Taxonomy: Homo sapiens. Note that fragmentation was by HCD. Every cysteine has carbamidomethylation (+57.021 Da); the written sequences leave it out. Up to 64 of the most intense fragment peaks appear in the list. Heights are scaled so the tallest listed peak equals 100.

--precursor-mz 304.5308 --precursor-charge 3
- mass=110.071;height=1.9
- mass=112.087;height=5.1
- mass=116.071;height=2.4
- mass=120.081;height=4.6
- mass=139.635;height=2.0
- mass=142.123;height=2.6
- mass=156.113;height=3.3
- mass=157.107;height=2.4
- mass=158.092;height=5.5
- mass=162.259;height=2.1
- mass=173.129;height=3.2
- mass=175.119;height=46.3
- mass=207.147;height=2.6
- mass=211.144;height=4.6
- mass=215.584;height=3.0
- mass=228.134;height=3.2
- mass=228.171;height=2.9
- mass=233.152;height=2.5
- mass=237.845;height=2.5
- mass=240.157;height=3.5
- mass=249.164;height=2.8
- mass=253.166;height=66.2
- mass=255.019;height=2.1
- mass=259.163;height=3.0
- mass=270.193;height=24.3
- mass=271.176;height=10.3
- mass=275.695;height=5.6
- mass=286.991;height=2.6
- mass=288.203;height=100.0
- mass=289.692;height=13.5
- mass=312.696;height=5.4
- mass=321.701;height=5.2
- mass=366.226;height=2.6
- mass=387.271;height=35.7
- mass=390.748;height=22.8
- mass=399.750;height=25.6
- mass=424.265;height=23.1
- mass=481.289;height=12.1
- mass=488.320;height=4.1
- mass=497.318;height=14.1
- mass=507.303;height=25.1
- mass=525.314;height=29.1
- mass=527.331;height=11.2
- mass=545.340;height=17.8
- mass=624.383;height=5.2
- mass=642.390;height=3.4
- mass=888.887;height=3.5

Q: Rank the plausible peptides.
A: IRPGTVLR
Estimated confidence: 99%

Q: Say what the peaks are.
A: 288.203 [y2]; 253.166 [b2-NH3]; 175.119 [y1]; 387.271 [y3]; 525.314 [b5]; 399.750 [y7++]; 507.303 [b5-H2O]; 270.193 [b2]; 424.265 [b4]; 390.748 [y7-H2O++]; 545.340 [y5]; 497.318 [a5]; 527.331 [y5-H2O]; 271.176 [y2-NH3]; 158.092 [y1-NH3]; 312.696 [b6++]; 321.701 [y6++]; 624.383 [b6]; 112.087 [imm. R-NH3]; 488.320 [y4]; 642.390 [y6]; 157.107 [y1-H2O]

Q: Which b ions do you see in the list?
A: b2, b4, b5 and b6.

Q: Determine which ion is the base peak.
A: The ion y2 gives the peak at m/z 288.203; it corresponds to the last 2 residues (LR), charge 1+.

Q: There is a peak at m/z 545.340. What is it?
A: That peak, m/z 545.340, is y5: the last 5 residues (GTVLR), charge 1+.

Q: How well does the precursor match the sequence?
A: Compared with the calculated m/z (304.5310), the error amounts to -0.7 ppm.